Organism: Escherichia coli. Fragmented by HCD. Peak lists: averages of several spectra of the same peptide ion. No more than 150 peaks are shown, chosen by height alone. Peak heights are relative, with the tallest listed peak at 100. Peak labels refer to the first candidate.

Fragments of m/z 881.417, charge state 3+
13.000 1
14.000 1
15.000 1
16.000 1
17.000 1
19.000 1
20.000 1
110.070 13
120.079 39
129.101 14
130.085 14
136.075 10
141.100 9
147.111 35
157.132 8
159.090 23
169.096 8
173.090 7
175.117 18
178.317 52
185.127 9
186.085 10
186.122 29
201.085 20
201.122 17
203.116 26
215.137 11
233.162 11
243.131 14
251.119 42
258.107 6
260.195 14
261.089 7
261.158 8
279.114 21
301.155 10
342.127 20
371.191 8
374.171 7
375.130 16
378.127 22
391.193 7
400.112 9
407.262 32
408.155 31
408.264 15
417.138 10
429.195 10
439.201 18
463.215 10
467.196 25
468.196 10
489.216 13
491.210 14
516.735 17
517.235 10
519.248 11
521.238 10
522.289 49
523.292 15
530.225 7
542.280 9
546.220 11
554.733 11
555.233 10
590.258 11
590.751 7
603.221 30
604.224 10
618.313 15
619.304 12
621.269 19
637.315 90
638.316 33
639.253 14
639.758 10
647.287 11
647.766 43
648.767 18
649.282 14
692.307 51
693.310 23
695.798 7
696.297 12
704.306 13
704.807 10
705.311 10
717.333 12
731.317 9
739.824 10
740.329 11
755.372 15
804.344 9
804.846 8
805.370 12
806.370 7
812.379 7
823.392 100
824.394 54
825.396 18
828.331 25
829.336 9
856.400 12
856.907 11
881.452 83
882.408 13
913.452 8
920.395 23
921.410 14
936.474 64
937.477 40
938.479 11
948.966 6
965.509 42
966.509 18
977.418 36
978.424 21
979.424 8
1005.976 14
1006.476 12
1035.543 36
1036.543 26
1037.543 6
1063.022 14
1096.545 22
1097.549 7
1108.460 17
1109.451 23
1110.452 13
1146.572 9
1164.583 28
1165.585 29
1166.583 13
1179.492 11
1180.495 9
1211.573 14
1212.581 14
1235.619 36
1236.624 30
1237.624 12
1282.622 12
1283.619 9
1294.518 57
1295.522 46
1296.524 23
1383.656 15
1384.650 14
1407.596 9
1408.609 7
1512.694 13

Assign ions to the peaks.
147.111 -> y1 | 260.195 -> y2 | 407.262 -> y3 | 522.289 -> y4 | 637.315 -> y5 | 823.392 -> y6 | 936.474 -> y7 | 1035.543 -> y8 | 1164.583 -> y9 | 1235.619 -> y10 | 618.313 -> y10++ | 186.085 -> b2 | 467.196 -> b5 | 621.269 -> b7 | 692.307 -> b8 | 920.395 -> b10 | 977.418 -> b11 | 489.216 -> b11++ | 1108.460 -> b12 | 554.733 -> b12++ | 1179.492 -> b13 | 1294.518 -> b14 | 647.766 -> b14++ | 1407.596 -> b15 | 704.306 -> b15++ | 739.824 -> b16++ | 804.344 -> b17++ | 129.101 -> y1-H2O | 130.085 -> y1-NH3 | 619.304 -> y5-H2O | 1146.572 -> y9-H2O | 639.253 -> b14-NH3++ | 695.798 -> b15-NH3++ | 731.317 -> b16-NH3++ | 439.201 -> a5 | 141.100 -> int(AP-CO) | 157.132 -> int(IA-CO) | 169.096 -> int(AP) | 173.090 -> int(AE-CO) | 185.127 -> int(IA) | 201.085 -> int(AE) | 233.162 -> int(FL-CO) | 261.158 -> int(FL) | 371.191 -> int(ADIA) | 375.130 -> int(GMAD) | 378.127 -> int(N[Deamidated]DF) | 417.138 -> int(WN[Deamidated]D) | 429.195 -> int(DIAE) | 491.210 -> int(N[Deamidated]DFL) | 530.225 -> int(LWN[Deamidated]D) | 603.221 -> int(PMGMAD) | 110.070 -> immonium H | 120.079 -> immonium F | 159.090 -> immonium W | 408.264 -> y3 isotope | 468.196 -> b5 isotope | 523.292 -> y4 isotope | 555.233 -> b12++ isotope | 604.224 -> int(PMGMAD) isotope | 638.316 -> y5 isotope | 639.758 -> b14-NH3++ isotope | 693.310 -> b8 isotope | 704.807 -> b15++ isotope | 705.311 -> b15++ 2nd isotope | 740.329 -> b16++ isotope | 804.846 -> b17++ isotope | 824.394 -> y6 isotope | 825.396 -> y6 2nd isotope | 921.410 -> b10 isotope | 937.477 -> y7 isotope | 938.479 -> y7 2nd isotope | 978.424 -> b11 isotope | 979.424 -> b11 2nd isotope | 1036.543 -> y8 isotope | 1037.543 -> y8 2nd isotope | 1109.451 -> b12 isotope | 1110.452 -> b12 2nd isotope | 1165.585 -> y9 isotope | 1166.583 -> y9 2nd isotope | 1180.495 -> b13 isotope | 1236.624 -> y10 isotope | 1237.624 -> y10 2nd isotope | 1295.522 -> b14 isotope | 1296.524 -> b14 2nd isotope | 1408.609 -> b15 isotope

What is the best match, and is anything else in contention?
ANSGHPGAPMGMADIAEVLWN[Deamidated]DFLK
P(correct): 0.99
Could also be: none found

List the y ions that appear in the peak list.
y1, y2, y3, y4, y5, y6, y7, y8, y9 and y10.

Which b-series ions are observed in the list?
b2, b5, b7, b8, b10, b11, b12, b13, b14, b15, b16 and b17.

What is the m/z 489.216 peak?
m/z 489.216, ion b11++, the first 11 residues (ANSGHPGAPMG), charge 2+.